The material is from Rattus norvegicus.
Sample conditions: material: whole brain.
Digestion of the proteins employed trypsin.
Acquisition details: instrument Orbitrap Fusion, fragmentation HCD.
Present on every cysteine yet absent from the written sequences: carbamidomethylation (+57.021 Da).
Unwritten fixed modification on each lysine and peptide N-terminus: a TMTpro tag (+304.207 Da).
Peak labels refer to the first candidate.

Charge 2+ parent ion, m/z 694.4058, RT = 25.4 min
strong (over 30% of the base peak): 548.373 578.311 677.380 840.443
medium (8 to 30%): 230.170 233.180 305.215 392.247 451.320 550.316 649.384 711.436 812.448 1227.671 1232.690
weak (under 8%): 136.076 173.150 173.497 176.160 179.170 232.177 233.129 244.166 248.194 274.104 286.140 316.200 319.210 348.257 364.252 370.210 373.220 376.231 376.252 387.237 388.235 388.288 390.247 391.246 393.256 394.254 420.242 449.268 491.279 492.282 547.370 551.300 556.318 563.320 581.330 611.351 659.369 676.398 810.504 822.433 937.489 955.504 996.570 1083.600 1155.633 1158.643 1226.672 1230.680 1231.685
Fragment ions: 451.32 y1; 548.37 y2; 711.44 y3; 810.50 y4; 996.57 y6; 392.25 b1; 449.27 b2; 578.31 b3; 677.38 b4; 840.44 b5; 937.49 b6; 659.37 b4-H2O; 822.43 b5-H2O; 364.25 a1; 550.32 a3; 649.38 a4; 812.45 a5; 286.14 internal GEV; 136.08 imm. Y; 305.22 tag ion
Top candidate: SGEVYPK
P(correct): 99%
Measured neutral mass: 1386.797 Da; Order not shown by the fragments: none